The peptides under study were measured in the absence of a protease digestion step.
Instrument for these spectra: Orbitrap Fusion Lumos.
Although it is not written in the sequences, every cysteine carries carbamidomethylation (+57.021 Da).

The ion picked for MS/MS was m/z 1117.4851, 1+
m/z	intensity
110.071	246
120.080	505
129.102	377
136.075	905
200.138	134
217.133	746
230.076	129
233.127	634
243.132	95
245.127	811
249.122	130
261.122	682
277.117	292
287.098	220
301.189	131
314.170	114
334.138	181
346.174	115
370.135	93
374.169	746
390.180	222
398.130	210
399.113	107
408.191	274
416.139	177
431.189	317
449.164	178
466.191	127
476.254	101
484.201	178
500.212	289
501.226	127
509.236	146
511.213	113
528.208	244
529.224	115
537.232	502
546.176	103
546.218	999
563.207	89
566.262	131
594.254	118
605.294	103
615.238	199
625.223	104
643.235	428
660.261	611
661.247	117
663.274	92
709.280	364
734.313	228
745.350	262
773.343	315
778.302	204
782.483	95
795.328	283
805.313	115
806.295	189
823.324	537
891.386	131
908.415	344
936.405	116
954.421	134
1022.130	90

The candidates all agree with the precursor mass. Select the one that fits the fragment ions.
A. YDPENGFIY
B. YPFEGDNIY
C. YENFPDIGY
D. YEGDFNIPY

Answer: B (YPFEGDNIY). Matching the b and y ions to the spectrum gives 3 for A, 8 for B, 2 for C and 2 for D.

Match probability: 0.99
Annotated peaks:
954.421,y8
261.122,b2
408.191,b3
537.232,b4
594.254,b5
709.280,b6
823.324,b7
936.405,b8
805.313,b7-H2O
806.295,b7-NH3
233.127,a2
509.236,a4
566.262,a5
795.328,a7
908.415,a8
287.098,internal-GDN
334.138,internal-FEG
374.169,internal-PFE
416.139,internal-EGDN
431.189,internal-PFEG
449.164,internal-FEGD
546.218,internal-PFEGD
660.261,internal-PFEGDN
120.080,immonium F
136.075,immonium Y